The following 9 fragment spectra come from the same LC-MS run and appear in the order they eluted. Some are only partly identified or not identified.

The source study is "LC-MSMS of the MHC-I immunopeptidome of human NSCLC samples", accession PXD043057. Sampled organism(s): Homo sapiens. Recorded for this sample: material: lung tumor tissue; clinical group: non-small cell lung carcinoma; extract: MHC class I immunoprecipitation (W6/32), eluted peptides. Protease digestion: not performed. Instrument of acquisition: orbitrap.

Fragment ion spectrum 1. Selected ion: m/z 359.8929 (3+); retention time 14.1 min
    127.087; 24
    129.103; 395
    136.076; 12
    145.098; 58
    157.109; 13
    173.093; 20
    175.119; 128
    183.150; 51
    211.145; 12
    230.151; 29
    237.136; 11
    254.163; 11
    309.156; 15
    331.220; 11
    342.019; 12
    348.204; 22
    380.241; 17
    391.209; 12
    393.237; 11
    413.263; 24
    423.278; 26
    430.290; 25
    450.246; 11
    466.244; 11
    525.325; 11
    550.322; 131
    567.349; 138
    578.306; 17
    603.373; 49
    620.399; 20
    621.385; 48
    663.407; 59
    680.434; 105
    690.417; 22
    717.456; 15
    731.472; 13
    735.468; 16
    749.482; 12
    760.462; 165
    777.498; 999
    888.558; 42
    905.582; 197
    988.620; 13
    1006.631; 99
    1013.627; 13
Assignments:
175.12  y1
331.22  y2
430.29  y3
567.35  y4
680.43  y5
905.58  y7
1006.63  y8
173.09  b2
157.11  y1-H2O
413.26  y3-NH3
550.32  y4-NH3
663.41  y5-NH3
760.46  y6-NH3
888.56  y7-NH3
988.62  y8-H2O
145.10  a2
183.15  internal-PL-CO
211.15  internal-PL
230.15  internal-TK
237.14  internal-HV
348.20  internal-PLH
393.24  internal-HVR
603.37  internal-PLHVR
Hits:
  ATKPLHVRR (confidence 99%)
Molecular formula: C47H84N18O11 | From protein: NGFI-A-binding protein 2 (NAB2, Q15742) | Order not fixed by the main ion series: K3-P4

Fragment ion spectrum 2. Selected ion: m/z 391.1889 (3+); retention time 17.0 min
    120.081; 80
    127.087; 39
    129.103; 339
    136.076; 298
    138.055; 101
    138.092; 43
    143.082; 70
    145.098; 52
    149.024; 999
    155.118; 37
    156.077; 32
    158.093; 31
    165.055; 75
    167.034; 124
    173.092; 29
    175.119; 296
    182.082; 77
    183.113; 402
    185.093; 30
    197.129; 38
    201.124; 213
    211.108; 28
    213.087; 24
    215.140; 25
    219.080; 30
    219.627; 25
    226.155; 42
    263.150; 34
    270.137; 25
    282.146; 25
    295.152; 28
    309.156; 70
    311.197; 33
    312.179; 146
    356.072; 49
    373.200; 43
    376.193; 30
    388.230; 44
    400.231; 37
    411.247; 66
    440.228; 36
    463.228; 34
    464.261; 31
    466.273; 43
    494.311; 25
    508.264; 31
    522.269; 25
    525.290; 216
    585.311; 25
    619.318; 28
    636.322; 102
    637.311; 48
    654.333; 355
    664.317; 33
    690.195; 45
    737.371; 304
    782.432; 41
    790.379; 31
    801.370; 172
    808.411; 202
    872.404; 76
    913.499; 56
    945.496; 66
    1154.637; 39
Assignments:
175.12  y1
312.18  y2
411.25  y3
525.29  y4
263.15  y4++
654.33  y5
801.37  y6
872.40  y7
158.09  y1-NH3
295.15  y2-NH3
508.26  y4-NH3
636.32  y5-H2O
637.31  y5-NH3
737.37  y6-CH4SO
808.41  y7-CH4SO
211.11  b2-H2O
282.15  b3-H2O
201.12  a2
Hits:
  EVAAM[Oxidation]ENVHR (confidence 99%)
Molecular formula: C47H78N16O17S | From protein: HMG box transcription factor BBX (BBX, Q8WY36) | Order not fixed by the main ion series: E1-A3

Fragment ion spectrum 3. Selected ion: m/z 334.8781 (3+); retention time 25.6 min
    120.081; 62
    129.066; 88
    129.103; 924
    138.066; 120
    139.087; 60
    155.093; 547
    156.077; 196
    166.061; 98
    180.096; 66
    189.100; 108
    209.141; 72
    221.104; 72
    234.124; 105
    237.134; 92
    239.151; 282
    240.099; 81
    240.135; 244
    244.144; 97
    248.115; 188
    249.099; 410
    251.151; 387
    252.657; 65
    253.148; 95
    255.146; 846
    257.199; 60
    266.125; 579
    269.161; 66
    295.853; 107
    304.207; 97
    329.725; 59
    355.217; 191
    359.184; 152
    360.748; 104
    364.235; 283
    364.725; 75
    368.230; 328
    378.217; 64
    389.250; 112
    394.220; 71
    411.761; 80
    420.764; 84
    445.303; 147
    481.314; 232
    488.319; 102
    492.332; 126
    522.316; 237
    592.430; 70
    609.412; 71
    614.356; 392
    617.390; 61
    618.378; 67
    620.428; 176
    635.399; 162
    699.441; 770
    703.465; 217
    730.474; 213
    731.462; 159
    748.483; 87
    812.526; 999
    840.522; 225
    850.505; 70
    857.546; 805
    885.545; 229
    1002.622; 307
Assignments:
255.15  y2
368.23  y3
481.31  y4
609.41  y5
266.13  b2
394.22  b3
522.32  b4
635.40  b5
748.48  b6
885.55  b7
237.13  y2-H2O
248.12  b2-H2O
249.10  b2-NH3
189.10  b3-NH3++
252.66  b4-H2O++
253.15  b4-NH3++
617.39  b5-H2O
618.38  b5-NH3
730.47  b6-H2O
731.46  b6-NH3
857.55  a7
1002.62  precursor
364.24  internal-ILH
492.33  internal-KILH
Hits:
  HQKKILHV (confidence 99%)
Molecular formula: C46H79N15O10 | From protein: Proteasome subunit alpha type-1 (PSMA1, P25786) | Order not fixed by the main ion series: H1-Q2

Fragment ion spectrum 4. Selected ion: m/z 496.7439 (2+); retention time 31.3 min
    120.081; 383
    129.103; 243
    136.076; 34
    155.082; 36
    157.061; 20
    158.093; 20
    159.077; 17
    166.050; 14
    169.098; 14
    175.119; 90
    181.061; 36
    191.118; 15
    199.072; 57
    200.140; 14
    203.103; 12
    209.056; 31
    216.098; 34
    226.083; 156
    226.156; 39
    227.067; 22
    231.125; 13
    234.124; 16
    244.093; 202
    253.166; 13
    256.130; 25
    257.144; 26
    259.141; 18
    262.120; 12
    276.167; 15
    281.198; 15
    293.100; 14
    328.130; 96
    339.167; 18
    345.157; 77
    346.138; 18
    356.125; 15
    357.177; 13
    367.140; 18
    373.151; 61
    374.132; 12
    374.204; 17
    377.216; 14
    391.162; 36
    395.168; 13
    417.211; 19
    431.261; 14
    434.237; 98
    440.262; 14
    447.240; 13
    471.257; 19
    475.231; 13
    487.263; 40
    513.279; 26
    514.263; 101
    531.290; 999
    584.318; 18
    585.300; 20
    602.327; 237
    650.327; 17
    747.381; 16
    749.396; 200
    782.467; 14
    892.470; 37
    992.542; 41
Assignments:
175.12  y1
276.17  y2
377.22  y3
434.24  y4
531.29  y5
602.33  y6
749.40  y7
244.09  b2
391.16  b3
158.09  y1-NH3
259.14  y2-NH3
417.21  y4-NH3
513.28  y5-H2O
514.26  y5-NH3
257.14  y5-H2O++
584.32  y6-H2O
585.30  y6-NH3
226.08  b2-H2O
227.07  b2-NH3
373.15  b3-H2O
374.13  b3-NH3
216.10  a2
155.08  internal-PG
159.08  internal-GT
169.10  internal-AP
203.10  internal-TT
234.12  internal-NF-CO
256.13  internal-PGT
262.12  internal-NF
357.18  internal-PGTT
120.08  immonium F
Hits:
  ENFAPGTTR (confidence 99%)
Molecular formula: C42H65N13O15 | From protein: Nuclear factor of activated T-cells, cytoplasmic 2 (NFATC2, Q13469) | Order not fixed by the main ion series: E1-N2

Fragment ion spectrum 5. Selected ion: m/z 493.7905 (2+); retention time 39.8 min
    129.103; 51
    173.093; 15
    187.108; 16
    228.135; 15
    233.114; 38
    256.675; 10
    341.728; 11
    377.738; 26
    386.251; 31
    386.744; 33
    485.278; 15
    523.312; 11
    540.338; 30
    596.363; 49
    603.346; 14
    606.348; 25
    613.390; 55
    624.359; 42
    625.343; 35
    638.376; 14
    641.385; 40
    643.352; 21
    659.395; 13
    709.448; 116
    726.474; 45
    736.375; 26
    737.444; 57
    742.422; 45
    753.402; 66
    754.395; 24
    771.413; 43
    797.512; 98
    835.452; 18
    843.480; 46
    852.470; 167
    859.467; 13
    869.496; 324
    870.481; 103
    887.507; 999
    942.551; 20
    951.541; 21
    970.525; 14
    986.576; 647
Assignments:
233.11  y2
603.35  y5
887.51  y7
228.14  b2
540.34  b4
641.39  b5
377.74  b6++
869.50  b7
742.42  y6-NH3
870.48  y7-NH3
523.31  b4-NH3
624.36  b5-NH3
737.44  b6-NH3
852.47  b7-NH3
613.39  a5
485.28  precursor-NH3++
986.58  precursor
Hits:
  VQRRTLDV (confidence 99%)
Molecular formula: C41H75N15O13 | From protein: Extended synaptotagmin-2 (ESYT2, A0FGR8) | Order not fixed by the main ion series: none

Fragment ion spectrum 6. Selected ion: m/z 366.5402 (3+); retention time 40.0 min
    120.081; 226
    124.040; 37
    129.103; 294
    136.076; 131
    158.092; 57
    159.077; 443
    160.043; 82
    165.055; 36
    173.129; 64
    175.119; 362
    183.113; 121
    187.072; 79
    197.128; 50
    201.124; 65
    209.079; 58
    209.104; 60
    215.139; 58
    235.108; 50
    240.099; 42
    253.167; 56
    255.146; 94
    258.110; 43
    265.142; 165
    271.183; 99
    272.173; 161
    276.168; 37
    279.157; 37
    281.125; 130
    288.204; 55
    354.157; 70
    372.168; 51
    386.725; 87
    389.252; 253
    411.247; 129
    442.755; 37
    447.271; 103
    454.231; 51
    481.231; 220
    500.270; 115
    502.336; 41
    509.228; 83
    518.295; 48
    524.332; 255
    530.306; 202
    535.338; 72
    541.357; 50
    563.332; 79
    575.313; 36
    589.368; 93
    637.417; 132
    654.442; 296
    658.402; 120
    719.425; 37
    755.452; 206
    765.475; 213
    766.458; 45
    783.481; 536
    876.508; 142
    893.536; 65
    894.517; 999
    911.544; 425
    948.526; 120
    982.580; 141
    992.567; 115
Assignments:
175.12  y1
272.17  y2
541.36  y4
271.18  y4++
654.44  y5
783.48  y6
911.54  y7
982.58  y8
187.07  b2
158.09  y1-NH3
255.15  y2-NH3
411.25  y3-NH3
524.33  y4-NH3
637.42  y5-NH3
765.48  y6-H2O
766.46  y6-NH3
893.54  y7-H2O
894.52  y7-NH3
447.27  y7-H2O++
159.08  a2
240.10  internal-QE-H2O
258.11  internal-QE
Hits:
  DAQEIIRPR (confidence 99%)
Molecular formula: C46H80N16O15 | From protein: Mesoderm induction early response protein 1 (MIER1, Q8N108) | Order not fixed by the main ion series: I6-R7
Looks chimeric with: HAYHSILTR/3 at m/z 366.53, with b2 209.10, y2 276.17, b3 372.17, y3 389.25, y4 502.34, b4 509.23, y5 589.37

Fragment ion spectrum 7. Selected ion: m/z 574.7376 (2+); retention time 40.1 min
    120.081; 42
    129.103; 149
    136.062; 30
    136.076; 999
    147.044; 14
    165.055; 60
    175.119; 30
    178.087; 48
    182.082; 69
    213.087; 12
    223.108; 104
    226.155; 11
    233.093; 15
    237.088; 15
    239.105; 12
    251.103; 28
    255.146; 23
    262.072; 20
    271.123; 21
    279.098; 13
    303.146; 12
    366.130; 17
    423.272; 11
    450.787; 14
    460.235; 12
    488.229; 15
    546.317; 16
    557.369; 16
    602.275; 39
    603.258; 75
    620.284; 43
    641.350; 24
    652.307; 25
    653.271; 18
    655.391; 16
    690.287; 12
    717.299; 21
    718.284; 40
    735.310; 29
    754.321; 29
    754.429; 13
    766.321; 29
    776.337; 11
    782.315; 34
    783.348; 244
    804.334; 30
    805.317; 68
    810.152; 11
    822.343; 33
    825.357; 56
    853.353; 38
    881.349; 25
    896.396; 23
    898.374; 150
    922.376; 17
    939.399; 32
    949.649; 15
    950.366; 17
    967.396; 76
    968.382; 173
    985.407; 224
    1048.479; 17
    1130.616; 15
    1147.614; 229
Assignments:
182.08  y1
652.31  y5
783.35  y6
898.37  y7
985.41  y8
251.10  b2
366.13  b3
653.27  b5
782.32  b6
853.35  b7
967.40  b8
279.10  y2-NH3
766.32  y6-NH3
881.35  y7-NH3
968.38  y8-NH3
233.09  b2-H2O
950.37  b8-NH3
223.11  a2
754.32  a6
825.36  a7
939.40  a8
488.23  internal-MREA
136.08  immonium Y
Hits:
  YSDMREANY (confidence 99%)
Molecular formula: C48H69N13O18S | Order not fixed by the main ion series: none

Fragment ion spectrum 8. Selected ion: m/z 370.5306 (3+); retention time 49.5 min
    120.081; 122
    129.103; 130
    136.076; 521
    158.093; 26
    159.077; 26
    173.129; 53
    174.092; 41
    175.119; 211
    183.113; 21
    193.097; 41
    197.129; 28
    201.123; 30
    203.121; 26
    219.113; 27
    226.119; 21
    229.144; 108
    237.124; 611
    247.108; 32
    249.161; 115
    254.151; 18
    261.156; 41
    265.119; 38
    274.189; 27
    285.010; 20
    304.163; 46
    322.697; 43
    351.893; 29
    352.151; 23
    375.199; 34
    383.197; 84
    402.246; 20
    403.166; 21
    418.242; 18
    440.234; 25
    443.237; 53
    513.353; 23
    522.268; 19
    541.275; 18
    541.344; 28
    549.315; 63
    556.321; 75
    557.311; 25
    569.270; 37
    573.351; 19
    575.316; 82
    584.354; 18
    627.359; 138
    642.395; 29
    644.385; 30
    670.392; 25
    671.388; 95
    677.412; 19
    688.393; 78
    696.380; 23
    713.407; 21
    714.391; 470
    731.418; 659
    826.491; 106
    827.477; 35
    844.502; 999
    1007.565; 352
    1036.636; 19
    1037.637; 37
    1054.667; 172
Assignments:
175.12  y1
274.19  y2
402.25  y3
549.32  y4
677.41  y5
440.23  y7++
158.09  y1-NH3
203.12  a2
120.08  immonium F
Hits:
  MVSDKFQVR (confidence 90%)
Molecular formula: C48H80N14O14S | From protein: DNA-directed RNA polymerase I subunit RPA2 (POLR1B, Q9H9Y6) | Order not fixed by the main ion series: M1-V2, S3-D4
Looks chimeric with: TYISAIRER/3 at m/z 370.21, with b2 265.12, y2 304.16, y4 573.35, y5 644.39, y6 731.42, y7 844.50, y8 1007.57

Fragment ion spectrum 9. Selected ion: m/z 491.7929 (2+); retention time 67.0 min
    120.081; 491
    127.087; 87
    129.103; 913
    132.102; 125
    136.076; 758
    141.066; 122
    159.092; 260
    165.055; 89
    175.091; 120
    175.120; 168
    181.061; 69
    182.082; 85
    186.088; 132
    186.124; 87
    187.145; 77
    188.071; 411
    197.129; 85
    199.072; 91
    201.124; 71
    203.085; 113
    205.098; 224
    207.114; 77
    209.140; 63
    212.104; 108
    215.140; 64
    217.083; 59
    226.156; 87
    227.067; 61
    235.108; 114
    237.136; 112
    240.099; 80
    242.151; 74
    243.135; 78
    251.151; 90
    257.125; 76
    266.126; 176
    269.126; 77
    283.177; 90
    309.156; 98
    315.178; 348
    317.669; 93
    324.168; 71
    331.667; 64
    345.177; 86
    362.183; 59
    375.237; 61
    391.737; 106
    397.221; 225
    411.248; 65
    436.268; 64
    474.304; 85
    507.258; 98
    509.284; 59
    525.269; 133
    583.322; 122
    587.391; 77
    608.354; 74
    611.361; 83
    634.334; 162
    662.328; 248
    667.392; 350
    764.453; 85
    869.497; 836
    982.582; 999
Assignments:
132.10  y1
375.24  y3
474.30  y4
587.39  y5
240.10  b2
509.28  b4
608.35  b5
764.45  b6
201.12  y2-H2O
212.10  a2
982.58  precursor
Hits:
  [Gln->pyro-Glu]-QQRLVRSL (confidence 75%)
  KKHDVRSL (confidence 10%)